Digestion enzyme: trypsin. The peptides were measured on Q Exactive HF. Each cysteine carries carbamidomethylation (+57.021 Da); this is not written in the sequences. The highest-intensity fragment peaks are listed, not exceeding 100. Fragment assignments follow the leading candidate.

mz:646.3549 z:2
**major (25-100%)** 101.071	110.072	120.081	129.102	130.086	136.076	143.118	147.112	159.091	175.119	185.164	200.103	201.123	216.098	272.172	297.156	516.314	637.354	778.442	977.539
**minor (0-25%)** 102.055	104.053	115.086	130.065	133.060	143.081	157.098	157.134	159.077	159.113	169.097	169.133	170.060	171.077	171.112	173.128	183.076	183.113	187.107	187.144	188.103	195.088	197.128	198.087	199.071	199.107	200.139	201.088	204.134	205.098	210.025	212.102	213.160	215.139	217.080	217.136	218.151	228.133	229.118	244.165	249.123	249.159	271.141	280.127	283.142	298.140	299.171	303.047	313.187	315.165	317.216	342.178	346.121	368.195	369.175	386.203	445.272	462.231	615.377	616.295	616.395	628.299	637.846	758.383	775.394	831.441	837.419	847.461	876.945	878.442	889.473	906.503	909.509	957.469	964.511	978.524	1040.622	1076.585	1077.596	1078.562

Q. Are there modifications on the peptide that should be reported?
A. Nope.

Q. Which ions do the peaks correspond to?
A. 136.076 -> immonium Y | 129.102 -> y1-H2O | 147.112 -> y1 | 778.442 -> y7 | 201.123 -> y2-NH3 | 130.086 -> y1-NH3 | 101.071 -> a1 | 200.103 -> int(AQ) | 216.098 -> b2 | 637.354 -> precursor-H2O²⁺ | 516.314 -> y5 | 143.118 -> int(VA-CO) | 977.539 -> y9 | 297.156 -> b3-H2O | 369.175 -> b4-NH3 | 218.151 -> y2 | 198.087 -> b2-H2O | 228.133 -> int(QV) | 298.140 -> b3-NH3 | 637.846 -> precursor-NH3²⁺ | 315.165 -> b3 | 615.377 -> y6 | 171.112 -> int(VA) | 299.171 -> int(VAQ) | 889.473 -> y8-NH3 | 957.469 -> b9-H2O | 159.113 -> int(SV-CO) | 317.216 -> y3 | 906.503 -> y8 | 187.107 -> int(SV) | 462.231 -> int(VAQY) | 188.103 -> a2 | 199.071 -> b2-NH3 | 200.139 -> y2-H2O | 758.383 -> b7-H2O | 368.195 -> b4-H2O | 386.203 -> b4 | 169.097 -> int(SV-H2O) | 445.272 -> y4

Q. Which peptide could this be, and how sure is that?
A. {"QSVAQYVAQVAK": 0.99}